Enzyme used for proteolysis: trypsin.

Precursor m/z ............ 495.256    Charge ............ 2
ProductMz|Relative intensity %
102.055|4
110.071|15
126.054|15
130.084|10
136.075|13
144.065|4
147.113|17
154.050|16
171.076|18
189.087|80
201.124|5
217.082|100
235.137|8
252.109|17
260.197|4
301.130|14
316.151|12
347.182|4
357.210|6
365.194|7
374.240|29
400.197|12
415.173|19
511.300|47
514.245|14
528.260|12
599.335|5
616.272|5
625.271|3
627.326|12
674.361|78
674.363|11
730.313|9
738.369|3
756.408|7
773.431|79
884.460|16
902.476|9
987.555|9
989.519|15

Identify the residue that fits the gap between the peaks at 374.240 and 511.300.
With a residue mass of 137.059, histidine (H) matches the gap of 137.060.

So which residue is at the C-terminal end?
Lysine (K)

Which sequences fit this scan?
SEVYHNLK (confidence 99%)

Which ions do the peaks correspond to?
147.113 y1
260.197 y2
374.240 y3
511.300 y4
674.361 y5
773.431 y6
902.476 y7
217.082 b2
316.151 b3
616.272 b5
730.313 b6
130.084 y1-NH3
357.210 y3-NH3
756.408 y6-NH3
884.460 y7-H2O
189.087 a2
252.109 int HN
301.130 int YH
365.194 int HNL
400.197 int VYH
415.173 int YHN
514.245 int VYHN
528.260 int YHNL
102.055 Imm-E
110.071 Imm-H
136.075 Imm-Y

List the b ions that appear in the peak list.
b2, b3, b5 and b6.

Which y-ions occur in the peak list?
y1, y2, y3, y4, y5, y6 and y7.

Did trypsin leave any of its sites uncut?
None were missed.

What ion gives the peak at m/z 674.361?
m/z 674.361 = y5; the last 5 residues (YHNLK), charge 1+.